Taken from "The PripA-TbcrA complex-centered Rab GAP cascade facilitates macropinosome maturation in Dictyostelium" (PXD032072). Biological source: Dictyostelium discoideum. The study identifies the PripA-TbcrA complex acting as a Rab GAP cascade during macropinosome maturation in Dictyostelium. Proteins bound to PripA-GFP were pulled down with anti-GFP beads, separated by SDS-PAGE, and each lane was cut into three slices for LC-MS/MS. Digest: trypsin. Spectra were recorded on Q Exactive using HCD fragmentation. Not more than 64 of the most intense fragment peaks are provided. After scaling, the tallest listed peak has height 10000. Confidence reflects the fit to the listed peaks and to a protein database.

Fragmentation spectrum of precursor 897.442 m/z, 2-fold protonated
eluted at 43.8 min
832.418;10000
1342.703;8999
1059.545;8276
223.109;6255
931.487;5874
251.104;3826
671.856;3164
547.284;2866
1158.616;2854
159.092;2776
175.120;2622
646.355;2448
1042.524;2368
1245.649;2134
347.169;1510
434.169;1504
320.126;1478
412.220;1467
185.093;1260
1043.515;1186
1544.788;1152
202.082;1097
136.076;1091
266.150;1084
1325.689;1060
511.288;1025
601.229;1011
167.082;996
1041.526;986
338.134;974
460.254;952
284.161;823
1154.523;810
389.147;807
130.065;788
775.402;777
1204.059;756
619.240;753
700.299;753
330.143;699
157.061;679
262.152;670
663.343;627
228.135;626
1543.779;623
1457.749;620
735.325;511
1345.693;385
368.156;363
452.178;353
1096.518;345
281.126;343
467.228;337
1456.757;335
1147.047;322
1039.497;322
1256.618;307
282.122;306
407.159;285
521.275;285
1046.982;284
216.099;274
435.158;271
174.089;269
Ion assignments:
  175.12 y1
  347.17 y3
  460.25 y4
  547.28 y5
  646.36 y6
  775.40 y7
  832.42 y8
  931.49 y9
  1059.55 y10
  1158.62 y11
  1245.65 y12
  1342.70 y13
  671.86 y13^2+
  1456.76 y14
  1543.78 y15
  251.10 b2
  338.13 b3
  452.18 b4
  330.14 y3-NH3
  1041.53 y10-H2O
  1042.52 y10-NH3
  521.28 y10-H2O^2+
  1325.69 y13-NH3
  663.34 y13-NH3^2+
  320.13 b3-H2O
  434.17 b4-H2O
  435.16 b4-NH3
  619.24 b6-NH3
  223.11 a2
  167.08 int PS-H2O
  174.09 int SN-CO
  185.09 int PS
  202.08 int SN
  228.14 int VQ
  266.15 int PSV-H2O
  284.16 int PSV
  412.22 int PSVQ
  511.29 int PSVQV
  136.08 imm(Y)
  1544.79 y15 M+1
Hits: {"SYSNPSVQVGEVSIGDR": "confident, 99%"}
Formula: C75H120N22O29
Monoisotopic mass: 1792.8592 Da
Explained intensity: 85%
Cleavages seen: 14 of 16
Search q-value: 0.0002
Organism: Dictyostelium discoideum
Stretches of unproven order: S1-Y2, G15-D16